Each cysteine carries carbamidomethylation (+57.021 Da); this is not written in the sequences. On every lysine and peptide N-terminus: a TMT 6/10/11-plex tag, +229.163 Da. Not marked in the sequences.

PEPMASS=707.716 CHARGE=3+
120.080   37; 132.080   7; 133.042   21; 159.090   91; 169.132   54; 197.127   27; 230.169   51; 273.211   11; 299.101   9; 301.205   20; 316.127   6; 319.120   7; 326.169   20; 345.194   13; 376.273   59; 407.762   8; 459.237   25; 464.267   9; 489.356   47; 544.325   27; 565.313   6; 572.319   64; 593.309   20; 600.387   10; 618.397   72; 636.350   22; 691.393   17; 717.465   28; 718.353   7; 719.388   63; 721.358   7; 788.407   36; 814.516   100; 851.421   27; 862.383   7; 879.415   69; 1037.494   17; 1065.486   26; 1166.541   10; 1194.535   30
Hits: {"DNLFCWEIPVEIK": 0.99}
Modifications: only the fixed ones
Molecular formula: C93[13C]8H155N19[15N]2O26S
Calculated monoisotopic mass: 2120.1382 Da
Observed mass: 2120.126 Da
Order not shown by the fragments: none
Labelled peaks: 120.080: Imm-F, 133.042: Imm-C(cam), 159.090: Imm-W, 169.132: PV-CO internal, 197.127: PV internal, 230.169: intact tag, 316.127: WE internal, 326.169: PVE internal, 345.194: b_1, 376.273: y_1, 407.762: y_5 2+, 459.237: b_2, 489.356: y_2, 544.325: a_3, 572.319: b_3, 600.387: y_3-H2O, 618.397: y_3, 691.393: a_4, 717.465: y_4, 719.388: b_4, 814.516: y_5, 851.421: a_5, 862.383: b_5-NH3, 879.415: b_5, 1037.494: a_6, 1065.486: b_6, 1166.541: a_7, 1194.535: b_7

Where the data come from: For digestion, trypsin was used. Fragmented using HCD.